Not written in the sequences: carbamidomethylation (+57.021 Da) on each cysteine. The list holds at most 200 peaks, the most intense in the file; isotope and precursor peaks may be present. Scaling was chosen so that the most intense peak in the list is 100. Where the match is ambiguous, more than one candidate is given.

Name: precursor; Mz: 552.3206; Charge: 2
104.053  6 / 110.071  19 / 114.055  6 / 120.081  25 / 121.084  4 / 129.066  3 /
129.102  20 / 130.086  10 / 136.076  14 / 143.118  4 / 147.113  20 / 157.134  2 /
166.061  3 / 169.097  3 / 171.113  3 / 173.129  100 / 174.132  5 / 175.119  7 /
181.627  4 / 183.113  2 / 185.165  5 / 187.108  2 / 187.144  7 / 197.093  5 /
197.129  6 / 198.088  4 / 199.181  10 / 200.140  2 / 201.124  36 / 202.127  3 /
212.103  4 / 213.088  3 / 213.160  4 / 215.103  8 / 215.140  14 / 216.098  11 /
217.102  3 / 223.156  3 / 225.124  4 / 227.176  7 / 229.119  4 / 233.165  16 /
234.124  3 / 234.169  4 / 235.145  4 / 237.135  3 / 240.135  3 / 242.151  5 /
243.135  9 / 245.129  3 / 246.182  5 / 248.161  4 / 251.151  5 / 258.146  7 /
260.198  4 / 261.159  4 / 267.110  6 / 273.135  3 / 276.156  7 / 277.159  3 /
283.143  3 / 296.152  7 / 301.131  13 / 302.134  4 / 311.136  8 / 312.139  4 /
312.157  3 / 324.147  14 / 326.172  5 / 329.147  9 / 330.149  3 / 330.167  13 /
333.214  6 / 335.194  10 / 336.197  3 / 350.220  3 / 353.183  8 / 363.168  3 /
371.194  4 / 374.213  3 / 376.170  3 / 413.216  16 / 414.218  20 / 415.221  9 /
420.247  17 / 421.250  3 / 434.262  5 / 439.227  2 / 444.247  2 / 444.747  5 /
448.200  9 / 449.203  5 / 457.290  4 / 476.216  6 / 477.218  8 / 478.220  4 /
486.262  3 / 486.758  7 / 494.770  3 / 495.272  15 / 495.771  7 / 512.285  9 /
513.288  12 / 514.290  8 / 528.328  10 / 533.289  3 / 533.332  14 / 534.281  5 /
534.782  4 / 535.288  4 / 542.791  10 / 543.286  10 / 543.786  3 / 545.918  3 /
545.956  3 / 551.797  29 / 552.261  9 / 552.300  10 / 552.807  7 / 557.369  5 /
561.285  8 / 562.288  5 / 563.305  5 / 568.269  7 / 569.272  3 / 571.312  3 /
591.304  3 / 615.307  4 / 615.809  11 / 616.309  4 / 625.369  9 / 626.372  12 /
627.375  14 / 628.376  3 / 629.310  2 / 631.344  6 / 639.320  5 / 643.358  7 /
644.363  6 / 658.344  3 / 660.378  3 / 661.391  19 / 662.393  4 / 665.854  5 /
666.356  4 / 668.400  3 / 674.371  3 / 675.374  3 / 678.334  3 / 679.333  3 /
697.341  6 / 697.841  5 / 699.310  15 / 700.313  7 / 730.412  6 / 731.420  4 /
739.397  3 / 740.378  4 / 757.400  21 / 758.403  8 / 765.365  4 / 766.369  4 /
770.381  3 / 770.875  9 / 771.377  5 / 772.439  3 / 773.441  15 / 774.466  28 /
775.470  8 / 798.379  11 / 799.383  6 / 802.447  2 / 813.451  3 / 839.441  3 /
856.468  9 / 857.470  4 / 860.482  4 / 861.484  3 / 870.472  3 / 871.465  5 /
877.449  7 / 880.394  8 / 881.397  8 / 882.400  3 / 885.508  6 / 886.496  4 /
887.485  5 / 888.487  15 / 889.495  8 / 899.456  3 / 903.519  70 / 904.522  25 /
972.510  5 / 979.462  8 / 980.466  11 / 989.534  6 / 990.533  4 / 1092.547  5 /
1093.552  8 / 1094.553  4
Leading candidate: SIELQISSVK
Posterior probability: 0.99
Elemental formula: C48H86N12O17 | Monoisotopic mass: 1102.6234 Da | Precursor error: +2.9 ppm | Bonds covered: 8 of 9 | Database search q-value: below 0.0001 | Protein match: Nuclear valosin-containing protein-like (Nvl, A0A8C2LNT3) | Location: 253-262 | Protein's organism: Cricetulus griseus | Order taken from the database: S1-I2
Annotated peaks: 129.102: y1-H2O, 130.086: y1-NH3, 147.113: y1, 173.129: a2, 174.132: a2 13C, 183.113: b2-H2O, 201.124: b2, 202.127: b2 13C, 246.182: y2, 312.157: b3-H2O, 330.167: b3, 333.214: y3, 353.183: int ELQ-H2O, 371.194: int ELQ, 420.247: y4, 421.250: y4 13C, 533.332: y5, 571.312: b5, 661.391: y6, 662.393: y6 13C, 885.508: y8-H2O, 886.496: y8-NH3, 903.519: y8, 904.522: y8 13C
Further peaks fit a co-eluting peptide: LFYHIVDSDEVSTK/3 at m/z 551.61, with 248.161: y2, 261.159: b2, 335.194: y3, 434.262: y4, 561.285: b4, 563.305: y5, 674.371: b5, 678.334: y6, 765.365: y7, 773.441: b6, 880.394: y8, 979.462: y9, 1092.547: y10

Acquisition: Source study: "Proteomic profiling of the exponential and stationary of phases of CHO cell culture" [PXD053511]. The sample was taken from Cricetulus griseus. Sample details: strain: CHO-K1GS (non-antibody producing); material: cell pellet; medium: CD FortiCHO with 4 mM L-glutamine; treatment: cycloheximide before harvest; dose: 100 µg/ml for 5 min; time: 96 h (exponential phase). Cleavage enzyme: trypsin. Fragmentation by HCD; spectra measured on Orbitrap Eclipse.